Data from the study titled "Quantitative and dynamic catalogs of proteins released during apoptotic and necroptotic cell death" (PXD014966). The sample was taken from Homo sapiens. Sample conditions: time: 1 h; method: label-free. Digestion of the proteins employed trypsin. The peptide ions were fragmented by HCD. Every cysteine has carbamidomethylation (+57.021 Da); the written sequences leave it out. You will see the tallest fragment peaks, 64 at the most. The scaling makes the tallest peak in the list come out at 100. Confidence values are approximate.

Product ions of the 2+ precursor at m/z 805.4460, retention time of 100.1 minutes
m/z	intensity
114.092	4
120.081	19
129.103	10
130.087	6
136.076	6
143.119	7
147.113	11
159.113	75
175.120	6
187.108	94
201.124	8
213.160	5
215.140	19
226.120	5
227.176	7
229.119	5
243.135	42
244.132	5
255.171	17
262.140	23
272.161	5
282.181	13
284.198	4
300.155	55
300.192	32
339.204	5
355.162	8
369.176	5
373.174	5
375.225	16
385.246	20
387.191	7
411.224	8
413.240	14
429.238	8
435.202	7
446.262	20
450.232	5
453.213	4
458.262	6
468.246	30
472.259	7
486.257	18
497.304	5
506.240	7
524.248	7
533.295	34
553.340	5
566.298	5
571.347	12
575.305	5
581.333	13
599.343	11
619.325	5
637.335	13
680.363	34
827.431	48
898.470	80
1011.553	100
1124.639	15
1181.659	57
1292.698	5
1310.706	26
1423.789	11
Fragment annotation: y1 = 147.113, y2 = 262.140, y3 = 375.225, y4 = 446.262, y5 = 533.295, y6 = 680.363, y7 = 827.431, y8 = 898.470, y9 = 1011.553, y10 = 1124.639, y11 = 1181.659, y12 = 1310.706, y13 = 1423.789, b2 = 187.108, b3 = 300.192, b4 = 429.238, b5 = 486.257, b6 = 599.343, y1-H2O = 129.103, y1-NH3 = 130.087, y2-H2O = 244.132, y12-H2O = 1292.698, b3-H2O = 282.181, b4-H2O = 411.224, b5-H2O = 468.246, b6-H2O = 581.333, a2 = 159.113, a5 = 458.262, a6 = 571.347, internal LD-CO = 201.124, internal VL = 213.160, internal LE-CO = 215.140, internal II = 227.176, internal LD = 229.119, internal LE = 243.135, internal SAL = 272.161, internal GII = 284.198, internal LEG = 300.155, internal SALD = 387.191, internal LEGI = 413.240, internal AFFS = 453.213, imm(F) = 120.081
Call: SVLEGIIAFFSALDK (confidence 0.99)
Bond coverage: 13 of 14
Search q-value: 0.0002
Source protein: Fanconi anemia group I protein (FANCI, Q9NVI1)
Location: 228-242
Observed mass: 1608.877 Da
Residues the ladder does not order: S1-V2